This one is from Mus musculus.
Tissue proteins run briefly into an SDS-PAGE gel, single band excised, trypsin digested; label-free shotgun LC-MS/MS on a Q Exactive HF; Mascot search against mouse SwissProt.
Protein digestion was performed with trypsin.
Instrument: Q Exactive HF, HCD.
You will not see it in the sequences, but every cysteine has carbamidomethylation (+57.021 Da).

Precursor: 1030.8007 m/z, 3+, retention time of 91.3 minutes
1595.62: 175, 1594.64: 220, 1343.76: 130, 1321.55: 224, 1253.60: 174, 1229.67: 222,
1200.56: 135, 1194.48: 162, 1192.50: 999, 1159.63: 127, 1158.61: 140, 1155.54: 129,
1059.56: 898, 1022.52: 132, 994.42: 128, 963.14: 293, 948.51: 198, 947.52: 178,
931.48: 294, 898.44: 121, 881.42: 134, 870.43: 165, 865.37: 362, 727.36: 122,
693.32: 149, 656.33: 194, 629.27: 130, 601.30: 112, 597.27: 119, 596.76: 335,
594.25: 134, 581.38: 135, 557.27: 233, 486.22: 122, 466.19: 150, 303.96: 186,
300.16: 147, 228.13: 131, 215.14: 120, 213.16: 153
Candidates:
* NLEEAVAEDLAEVLGSEEPTEGDVQCMR (0.99)
Mass error: -0.1 ppm; Backbone bonds with an ion: 14 of 27; Taxon: Mus musculus; Measured neutral mass: 3089.380 Da; Order not fixed by the main ion series: N1-L2, E8-A11, E12-L14, G15-E17, P19-T20, G22-D23, C26-R28
Explained peaks:
internal VL: 213.16
b2+: 228.13
internal EAV: 300.16
y3+: 466.19
b4+: 486.22
b5+: 557.27
y4+: 594.25
y10++: 596.76
b6+: 656.33
y5+: 693.32
b7+: 727.36
y7+: 865.37
y8+: 994.42
b11+: 1155.54
y10+: 1192.50
y11+: 1321.55
y14+: 1594.64